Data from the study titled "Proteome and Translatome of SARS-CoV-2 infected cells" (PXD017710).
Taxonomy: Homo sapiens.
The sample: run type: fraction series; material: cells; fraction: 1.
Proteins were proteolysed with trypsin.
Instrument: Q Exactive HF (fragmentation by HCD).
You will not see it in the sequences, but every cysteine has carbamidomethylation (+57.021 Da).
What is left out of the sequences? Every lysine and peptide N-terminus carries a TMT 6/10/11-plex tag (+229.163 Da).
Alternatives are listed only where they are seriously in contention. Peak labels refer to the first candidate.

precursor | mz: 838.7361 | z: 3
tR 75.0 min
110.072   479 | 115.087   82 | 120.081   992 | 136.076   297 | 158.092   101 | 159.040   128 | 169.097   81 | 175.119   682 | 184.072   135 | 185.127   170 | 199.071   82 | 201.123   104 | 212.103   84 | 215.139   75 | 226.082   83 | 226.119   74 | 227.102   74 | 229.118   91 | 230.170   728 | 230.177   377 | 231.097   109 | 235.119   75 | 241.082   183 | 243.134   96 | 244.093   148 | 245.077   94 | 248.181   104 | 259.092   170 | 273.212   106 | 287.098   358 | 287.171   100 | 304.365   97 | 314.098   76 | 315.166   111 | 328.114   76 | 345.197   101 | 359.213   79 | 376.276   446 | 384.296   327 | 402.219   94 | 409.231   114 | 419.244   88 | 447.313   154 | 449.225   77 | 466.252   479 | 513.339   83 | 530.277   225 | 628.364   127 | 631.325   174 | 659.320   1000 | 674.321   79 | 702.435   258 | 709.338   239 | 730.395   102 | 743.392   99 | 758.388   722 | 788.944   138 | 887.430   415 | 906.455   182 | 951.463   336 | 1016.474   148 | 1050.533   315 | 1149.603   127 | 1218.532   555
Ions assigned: y1 +R = 175.119; y3 +PH = 409.231; y4 +G = 466.252; y6 +NE = 709.338; y8 +LE = 951.463; y9 +V = 1050.533; y10 +V = 1149.603; b1 +D = 345.197; b2 +G = 402.219; b3 +Q = 530.277; b4 +E = 659.320; b5 +V = 758.388; b6 +E = 887.430; b7 +E = 1016.474; b9 +SD = 1218.532; y1-NH3 = 158.092; y4-NH3 = 449.225; a4 = 631.325; a5 = 730.395; int EV-CO = 201.123; int LE-CO = 215.139; int EN-H2O = 226.082; int EV = 229.118; int EE-CO = 231.097; int PH = 235.119; int EE-H2O = 241.082; int LE = 243.134; int EN = 244.093; int EE = 259.092; imm H = 110.072; imm F = 120.081; cleaved tag = 230.170
Top candidate: DGQEVEESDFVVLENEGPHR, 0.99
PTMs: only the fixed ones
Elemental formula: C104[13C]4H165N28[15N]O40
Theoretical neutral mass: 2513.1873 Da
Error: -0.3 ppm
Explained intensity: 66%
Bonds covered: 15 of 19
Protein match: Obscurin-like protein 1 (OBSL1, O75147)
Species: Homo sapiens
Order not fixed by the main ion series: S8-D9, L13-E14, N15-E16, P18-H19